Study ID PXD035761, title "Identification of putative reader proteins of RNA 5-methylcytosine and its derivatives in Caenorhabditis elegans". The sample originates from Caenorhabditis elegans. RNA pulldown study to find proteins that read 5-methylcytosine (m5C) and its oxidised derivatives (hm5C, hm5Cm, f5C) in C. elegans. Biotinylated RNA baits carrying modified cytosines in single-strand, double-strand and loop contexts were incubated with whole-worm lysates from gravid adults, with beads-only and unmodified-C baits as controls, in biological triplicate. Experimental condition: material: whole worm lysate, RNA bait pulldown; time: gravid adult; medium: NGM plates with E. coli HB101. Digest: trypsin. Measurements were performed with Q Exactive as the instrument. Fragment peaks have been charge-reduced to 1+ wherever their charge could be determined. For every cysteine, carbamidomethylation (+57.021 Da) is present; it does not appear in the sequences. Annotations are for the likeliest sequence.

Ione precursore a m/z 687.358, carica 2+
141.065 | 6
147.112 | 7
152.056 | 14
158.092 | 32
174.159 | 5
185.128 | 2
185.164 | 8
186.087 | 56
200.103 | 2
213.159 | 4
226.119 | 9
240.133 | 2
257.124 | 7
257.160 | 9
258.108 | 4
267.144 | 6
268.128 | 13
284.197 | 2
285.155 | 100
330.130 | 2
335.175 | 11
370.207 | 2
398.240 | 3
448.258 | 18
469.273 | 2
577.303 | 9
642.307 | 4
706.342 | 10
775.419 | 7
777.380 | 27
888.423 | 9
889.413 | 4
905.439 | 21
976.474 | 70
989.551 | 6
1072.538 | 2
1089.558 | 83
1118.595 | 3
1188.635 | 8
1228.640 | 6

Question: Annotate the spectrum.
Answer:
147.112	y1 +K
335.175	y3 +GM
448.258	y4 +L
577.303	y5 +E
706.342	y6 +E
777.380	y7 +A
905.439	y8 +Q
976.474	y9 +A
1089.558	y10 +L
1188.635	y11 +V
186.087	b2 +NA
285.155	b3 +V
398.240	b4 +L
469.273	b5 +A
1072.538	y10-NH3
267.144	b3-H2O
268.128	b3-NH3
158.092	a2
257.160	a3
185.128	internal LA
185.164	internal VL-CO
200.103	internal AQ
213.159	internal VL
284.197	internal AVL
330.130	internal AEE

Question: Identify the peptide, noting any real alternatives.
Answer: NAVLAQAEELGMK
Confidence in the match: confident

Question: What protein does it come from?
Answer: DUF1014-domain-containing protein (CELE_Y41D4B.11, Q95Y11), residues 76 to 88.

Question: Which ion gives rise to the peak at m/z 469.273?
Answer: The signal at m/z 469.273 corresponds to b5, namely the first 5 residues (NAVLA), charge 1+.

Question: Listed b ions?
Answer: b2, b3, b4 and b5.